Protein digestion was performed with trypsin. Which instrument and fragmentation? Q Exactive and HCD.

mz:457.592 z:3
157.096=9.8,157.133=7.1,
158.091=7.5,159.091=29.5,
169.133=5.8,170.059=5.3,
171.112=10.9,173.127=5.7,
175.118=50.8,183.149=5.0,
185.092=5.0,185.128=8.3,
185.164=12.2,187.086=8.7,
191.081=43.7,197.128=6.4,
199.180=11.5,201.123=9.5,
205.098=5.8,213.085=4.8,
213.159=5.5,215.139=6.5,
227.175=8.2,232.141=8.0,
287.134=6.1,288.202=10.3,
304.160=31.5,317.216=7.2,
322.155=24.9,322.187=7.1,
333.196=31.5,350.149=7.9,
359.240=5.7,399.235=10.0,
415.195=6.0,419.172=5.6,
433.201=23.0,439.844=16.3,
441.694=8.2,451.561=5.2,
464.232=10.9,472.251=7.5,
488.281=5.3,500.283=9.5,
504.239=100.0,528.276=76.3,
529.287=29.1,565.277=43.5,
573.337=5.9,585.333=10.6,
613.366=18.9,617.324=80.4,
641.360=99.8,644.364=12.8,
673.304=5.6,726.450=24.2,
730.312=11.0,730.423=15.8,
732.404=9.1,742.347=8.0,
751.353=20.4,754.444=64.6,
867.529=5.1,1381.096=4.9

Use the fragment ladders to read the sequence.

The precursor m/z of 457.592 at charge 3+ translates to a neutral mass of 1369.754 Da.

From the C-terminus, the y series, with water plus one proton (19.018) as its origin:
y1 175.118: +156.100 = R
y2 304.160: +129.042 = E
y3 433.201: +129.041 = E
y4 504.239: +71.038 = A
y5 617.324: +113.085 = L/I
From the final y ion to the whole peptide (MH+): 753.44 = an unresolved gap

b-ion series, N-terminus onward, starting at 1.007 (a proton):
b? 399.235: +398.228 = an unresolved gap
b? 528.276: +129.041 = E
b? 641.360: +113.084 = L/I
b? 754.444: +113.084 = L/I
b? 867.529: +113.085 = L/I

These singly charged ions give only part of the sequence: <398.228>ELLLAEER. I and L are not distinguished.

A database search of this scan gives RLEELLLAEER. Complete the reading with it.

The gap of 398.228 is RLE, calculated 398.228.
Total: 1369.757 Da calculated, 1369.754 Da from the precursor.

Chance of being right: 0.99
What each peak is: 504.24 is y4 | 641.36 is b5 | 617.32 is y5 | 528.28 is b4 | 754.44 is b6 | 175.12 is y1 | 304.16 is y2 | 726.45 is a6 | 433.20 is y3 | 613.37 is a5 | 199.18 is internal-LL-CO | 399.24 is b3 | 500.28 is a4 | 185.13 is internal-LA | 227.18 is internal-LL | 158.09 is y1-NH3 | 157.13 is internal-LA-CO | 287.13 is y2-NH3 | 415.20 is y3-H2O | 867.53 is b7